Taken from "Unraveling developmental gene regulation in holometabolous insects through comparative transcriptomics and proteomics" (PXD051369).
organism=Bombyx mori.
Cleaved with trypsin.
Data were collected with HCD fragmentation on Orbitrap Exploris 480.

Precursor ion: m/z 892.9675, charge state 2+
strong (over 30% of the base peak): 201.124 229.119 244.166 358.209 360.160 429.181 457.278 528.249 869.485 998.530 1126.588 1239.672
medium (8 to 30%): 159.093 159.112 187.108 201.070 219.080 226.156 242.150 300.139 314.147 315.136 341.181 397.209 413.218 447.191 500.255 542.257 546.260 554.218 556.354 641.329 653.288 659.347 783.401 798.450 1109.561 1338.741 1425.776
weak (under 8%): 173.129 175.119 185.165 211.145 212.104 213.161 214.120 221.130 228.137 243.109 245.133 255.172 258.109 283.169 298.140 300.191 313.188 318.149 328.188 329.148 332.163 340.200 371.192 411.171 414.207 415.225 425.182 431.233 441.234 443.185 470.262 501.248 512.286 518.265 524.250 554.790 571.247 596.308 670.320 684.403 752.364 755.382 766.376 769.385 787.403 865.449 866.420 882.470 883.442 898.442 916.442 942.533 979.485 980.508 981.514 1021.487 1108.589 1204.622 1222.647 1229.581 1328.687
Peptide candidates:
1) DLMSVLQEANQVVNPK, probability 0.99
Calculated mass: 1783.9138 Da; Precursor error: +3.7 ppm; Share of listed intensity explained: 80%; Bonds covered: 13 of 15
Interpreted peaks: 159.112 is internal SV-CO, 185.165 is internal VL-CO, 187.108 is internal SV, 201.070 is internal MS-H2O, 201.124 is a2, 212.104 is internal NP, 213.161 is internal VL, 214.120 is internal VN, 219.080 is internal MS, 226.156 is y2-H2O, 228.137 is internal QV, 229.119 is b2, 242.150 is internal LQ, 243.109 is internal NQ, 244.166 is y2, 245.133 is internal LM, 258.109 is internal QE, 300.139 is internal MSV-H2O, 300.191 is internal SVL, 313.188 is internal VVN, 314.147 is internal ANQ, 318.149 is internal MSV, 329.148 is internal QEA, 332.163 is a3, 340.200 is y3-H2O, 341.181 is y3-NH3, 358.209 is y3, 360.160 is b3, 371.192 is internal LQE, 413.218 is internal ANQV, 429.181 is b4-H2O, 431.233 is internal LMSV, 447.191 is b4, 457.278 is y4, 470.262 is internal VLQE, 518.265 is a5, 528.249 is b5-H2O, 546.260 is b5, 554.790 is y10-H2O++, 641.329 is b6-H2O, 659.347 is b6, 684.403 is y6, 787.403 is b7, 798.450 is y7, 869.485 is y8, 898.442 is b8-H2O, 916.442 is b8, 998.530 is y9, 1109.561 is y10-NH3, 1126.588 is y10, 1222.647 is y11-NH3, 1229.581 is b11, 1239.672 is y11, 1338.741 is y12, 1425.776 is y13